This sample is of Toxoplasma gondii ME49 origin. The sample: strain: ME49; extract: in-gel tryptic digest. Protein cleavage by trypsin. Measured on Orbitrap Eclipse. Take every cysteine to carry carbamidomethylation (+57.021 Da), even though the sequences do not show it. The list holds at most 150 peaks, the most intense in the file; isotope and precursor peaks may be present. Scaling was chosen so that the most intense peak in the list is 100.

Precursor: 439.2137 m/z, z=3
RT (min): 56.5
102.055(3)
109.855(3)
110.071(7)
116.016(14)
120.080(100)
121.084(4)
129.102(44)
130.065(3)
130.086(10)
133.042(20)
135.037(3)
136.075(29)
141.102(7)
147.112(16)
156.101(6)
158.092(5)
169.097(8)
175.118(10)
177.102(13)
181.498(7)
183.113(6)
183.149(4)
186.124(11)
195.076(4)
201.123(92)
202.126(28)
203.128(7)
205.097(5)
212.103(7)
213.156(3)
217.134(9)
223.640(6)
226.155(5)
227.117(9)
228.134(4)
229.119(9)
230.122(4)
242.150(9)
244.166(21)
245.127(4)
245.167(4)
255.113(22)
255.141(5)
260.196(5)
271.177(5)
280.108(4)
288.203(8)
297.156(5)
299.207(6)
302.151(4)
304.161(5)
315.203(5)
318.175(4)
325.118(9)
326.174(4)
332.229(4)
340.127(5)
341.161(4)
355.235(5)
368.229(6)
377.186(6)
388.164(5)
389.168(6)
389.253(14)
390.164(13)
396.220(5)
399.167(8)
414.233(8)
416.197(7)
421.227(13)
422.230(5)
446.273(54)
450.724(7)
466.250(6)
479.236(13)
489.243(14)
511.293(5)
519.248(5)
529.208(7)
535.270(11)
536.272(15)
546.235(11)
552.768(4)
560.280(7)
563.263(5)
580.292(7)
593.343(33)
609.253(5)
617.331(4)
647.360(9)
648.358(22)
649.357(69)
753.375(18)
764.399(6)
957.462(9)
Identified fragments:
147.112: y1 +K
332.229: y3 +GK
389.253: y4 +G
446.273: y5 +G
223.640: y5^2+
593.343: y6 +F
753.375: y7 +C
377.186: y7^2+
450.724: y8^2+ +F
957.462: y9 +G
479.236: y9^2+
552.768: y10^2+ +F
212.103: b2 +NP
416.197: b4 +FG
563.263: b5 +F
129.102: y1-H2O
130.086: y1-NH3
315.203: y3-NH3
195.076: b2-NH3
341.161: b3-H2O
399.167: b4-NH3
546.235: b5-NH3
535.270: a5
302.151: int(PFG)
609.253: int(PFGFC)
120.080: imm F
133.042: imm C(cam)
121.084: imm F M+1
Best hit: NPFGFCFGGGKK
Probability correct: 99%
Mods: only the fixed ones; Calculated monoisotopic mass: 1314.6179 Da; Error: +1.0 ppm; Share of listed intensity explained: 39%; Source protein: Uncharacterized protein (TGME49_246940, A0A125YH80); Residues: 6-17; Measured neutral mass: 1314.619 Da